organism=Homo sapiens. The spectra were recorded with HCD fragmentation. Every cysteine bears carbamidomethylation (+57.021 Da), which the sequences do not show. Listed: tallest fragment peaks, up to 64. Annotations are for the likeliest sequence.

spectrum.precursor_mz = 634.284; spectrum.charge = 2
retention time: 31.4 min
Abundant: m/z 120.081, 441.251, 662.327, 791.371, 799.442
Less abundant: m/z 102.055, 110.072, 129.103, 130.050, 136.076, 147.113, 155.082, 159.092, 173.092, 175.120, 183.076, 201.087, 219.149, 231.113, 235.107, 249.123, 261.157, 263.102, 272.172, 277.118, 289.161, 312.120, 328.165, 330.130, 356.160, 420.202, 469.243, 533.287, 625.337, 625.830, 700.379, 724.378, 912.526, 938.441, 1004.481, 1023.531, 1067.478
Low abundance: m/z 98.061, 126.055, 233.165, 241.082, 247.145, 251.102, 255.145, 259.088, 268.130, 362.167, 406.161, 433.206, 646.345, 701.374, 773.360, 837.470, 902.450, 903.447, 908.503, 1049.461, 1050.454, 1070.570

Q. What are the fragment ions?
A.
175.120,y1 +R
289.161,y2 +N
420.202,y3 +M
533.287,y4 +I
662.327,y5 +E
791.371,y6 +E
938.441,y7 +F
1067.478,y8 +E
201.087,b2 +EA
330.130,b3 +E
773.360,y6-H2O
1049.461,y8-H2O
1050.454,y8-NH3
183.076,b2-H2O
312.120,b3-H2O
102.055,a1
173.092,a2
249.123,int EF-CO
277.118,int EF
406.161,int EFE
120.081,imm F

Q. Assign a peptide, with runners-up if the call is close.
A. EAEFEEIMNR
Probability correct: 99%